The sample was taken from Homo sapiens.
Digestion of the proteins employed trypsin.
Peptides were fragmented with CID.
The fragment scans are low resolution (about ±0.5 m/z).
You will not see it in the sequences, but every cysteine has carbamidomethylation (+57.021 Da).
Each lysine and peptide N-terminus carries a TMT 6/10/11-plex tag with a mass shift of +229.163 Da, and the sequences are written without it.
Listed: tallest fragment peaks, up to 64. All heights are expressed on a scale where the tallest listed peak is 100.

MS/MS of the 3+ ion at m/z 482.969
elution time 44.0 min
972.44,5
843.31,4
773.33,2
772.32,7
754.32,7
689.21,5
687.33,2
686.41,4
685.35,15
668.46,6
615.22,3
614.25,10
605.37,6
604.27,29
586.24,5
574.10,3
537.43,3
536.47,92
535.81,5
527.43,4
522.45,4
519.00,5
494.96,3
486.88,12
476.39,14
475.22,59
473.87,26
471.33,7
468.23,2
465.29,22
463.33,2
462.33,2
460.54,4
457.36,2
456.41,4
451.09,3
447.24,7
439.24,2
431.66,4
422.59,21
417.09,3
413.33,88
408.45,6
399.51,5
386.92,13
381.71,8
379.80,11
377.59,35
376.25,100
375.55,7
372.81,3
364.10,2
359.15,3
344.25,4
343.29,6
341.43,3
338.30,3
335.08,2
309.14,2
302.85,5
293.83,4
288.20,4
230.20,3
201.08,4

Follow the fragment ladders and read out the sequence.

Precursor (3+) at m/z 482.969: neutral mass 1445.885 Da.

y ions: C-terminus first, starting mass water plus a proton (19.018):
y1 376.25: +357.23 = K(+229.16)
y2 475.22: +98.97 = V
y3 604.27: +129.05 = E
Delta mass, final y ion to intact peptide (MH+): 842.62 = an open gap

b ladder from the N-terminus, baseline proton = 1.007:
b? 614.25: +613.24 = an open gap
b? 685.35: +71.10 = A
b? 772.32: +86.97 = S
b? 843.31: +70.99 = A
b? 972.44: +129.13 = E
MH+ minus water minus the last b ion: 456.44 = perhaps K(+229.16) + V (order unknown)

These singly charged ions give only part of the sequence: (613.24 Da)ASAEVK.

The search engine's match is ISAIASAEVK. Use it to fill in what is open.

613.24 = [+229.1629]-ISAI (calculated 613.400)
Whole peptide: calculated 1445.886 Da, measured 1445.885.

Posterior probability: 0.99
Matched peaks:
mz,ion
376.25,y1
377.59,b6-H2O++
381.71,y5++
386.92,b6++
413.33,b7-H2O++
422.59,b7++
473.87,y7++
475.22,y2
476.39,y2 isotope
486.88,b8++
536.47,b9++
604.27,y3
605.37,y3 isotope
614.25,b4
615.22,b4 isotope
685.35,b5
686.41,b5 isotope
772.32,b6
773.33,b6 isotope
843.31,b7
972.44,b8